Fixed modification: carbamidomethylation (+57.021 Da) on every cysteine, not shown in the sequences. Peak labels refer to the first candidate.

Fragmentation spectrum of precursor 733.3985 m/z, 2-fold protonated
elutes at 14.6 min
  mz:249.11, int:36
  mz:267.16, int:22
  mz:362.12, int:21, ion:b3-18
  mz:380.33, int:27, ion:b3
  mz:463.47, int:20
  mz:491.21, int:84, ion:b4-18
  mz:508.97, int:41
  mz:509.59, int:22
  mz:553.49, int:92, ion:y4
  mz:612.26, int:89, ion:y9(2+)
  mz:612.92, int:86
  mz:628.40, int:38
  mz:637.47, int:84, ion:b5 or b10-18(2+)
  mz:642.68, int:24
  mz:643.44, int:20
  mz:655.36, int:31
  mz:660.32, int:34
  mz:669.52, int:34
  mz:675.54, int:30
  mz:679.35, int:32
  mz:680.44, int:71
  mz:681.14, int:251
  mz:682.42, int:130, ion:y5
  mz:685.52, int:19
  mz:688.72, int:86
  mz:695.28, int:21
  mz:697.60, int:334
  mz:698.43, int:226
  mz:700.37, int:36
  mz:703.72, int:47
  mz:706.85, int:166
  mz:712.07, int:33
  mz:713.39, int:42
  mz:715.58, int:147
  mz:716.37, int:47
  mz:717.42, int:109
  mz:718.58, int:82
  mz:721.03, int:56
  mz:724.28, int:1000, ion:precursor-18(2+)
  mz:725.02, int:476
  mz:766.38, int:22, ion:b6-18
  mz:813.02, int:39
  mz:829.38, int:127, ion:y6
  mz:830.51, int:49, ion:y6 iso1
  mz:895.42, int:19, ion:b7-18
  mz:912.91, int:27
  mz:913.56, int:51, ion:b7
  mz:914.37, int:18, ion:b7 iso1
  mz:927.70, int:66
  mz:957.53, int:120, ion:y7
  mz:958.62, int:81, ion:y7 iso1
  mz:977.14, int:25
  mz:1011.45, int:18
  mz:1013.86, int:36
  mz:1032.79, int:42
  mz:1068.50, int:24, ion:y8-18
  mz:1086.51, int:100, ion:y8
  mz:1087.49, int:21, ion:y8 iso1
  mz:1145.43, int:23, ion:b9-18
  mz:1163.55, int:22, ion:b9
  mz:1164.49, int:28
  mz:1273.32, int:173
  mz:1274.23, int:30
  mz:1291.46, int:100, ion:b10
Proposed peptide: ELHEKFEHLKR (0.99)
Mods: none | Molecular formula: C66H104N20O18 | Calculated monoisotopic mass: 1464.7837 Da | Precursor error: -0.9 ppm | Order not shown by the fragments: E1-L2, H8-L9

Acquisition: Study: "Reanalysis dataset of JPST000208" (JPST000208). Sample organism: Homo sapiens. The sample: material: cultured cells; health: colorectal cancer; mixed cell lines: SW480 (non-metastatic) and SW620 (metastatic). Proteolysis: trypsin. Instrument of acquisition: LTQ Orbitrap Velos. Fragment tolerance: 0.5 m/z.